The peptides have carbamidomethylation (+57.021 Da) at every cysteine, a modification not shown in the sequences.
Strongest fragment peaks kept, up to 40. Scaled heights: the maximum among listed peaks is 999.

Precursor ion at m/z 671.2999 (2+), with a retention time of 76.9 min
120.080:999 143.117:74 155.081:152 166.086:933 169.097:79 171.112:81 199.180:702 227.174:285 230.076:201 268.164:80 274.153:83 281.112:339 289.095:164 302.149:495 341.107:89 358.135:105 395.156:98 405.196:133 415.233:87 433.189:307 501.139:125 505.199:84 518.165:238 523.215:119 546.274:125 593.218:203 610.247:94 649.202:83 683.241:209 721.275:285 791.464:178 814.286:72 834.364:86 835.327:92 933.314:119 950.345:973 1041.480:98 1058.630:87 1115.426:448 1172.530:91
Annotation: 166.086 y1 +F, 281.112 y2 +D, 395.156 y4 +GG, 523.215 y5 +Q, 683.241 y6 +C, 814.286 y7 +M, 1115.426 y10 +PGF, 227.174 b2 +II, 505.199 y5-H2O, 199.180 a2, 155.081 internal PG, 230.076 internal GGD, 268.164 internal IPG, 289.095 internal CQ, 302.149 internal PGF, 358.135 internal QGGD, 415.233 internal IPGF, 433.189 internal PGFM, 593.218 internal PGFMC, 721.275 internal PGFMCQ, 120.080 immonium F
Potential peptides:
1. IIPGFMCQGGDF, probability 99%
Mods: only the fixed ones
Molecular formula: C60H88N14O17S2
Monoisotopic mass: 1340.5893 Da
Bonds covered: 7 of 11
Observed mass: 1340.585 Da
Specificity: one end was not made by the enzyme
Order not shown by the fragments: P3-F5

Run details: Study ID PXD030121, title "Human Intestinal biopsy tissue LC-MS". The sample was obtained from Homo sapiens. Sample conditions: material: colon biopsy tissue; clinical group: severe ulcerative colitis; treatment: none (no infliximab history). Digest: trypsin. For these measurements the instrument was Orbitrap Exploris 480 and fragmentation was done by HCD.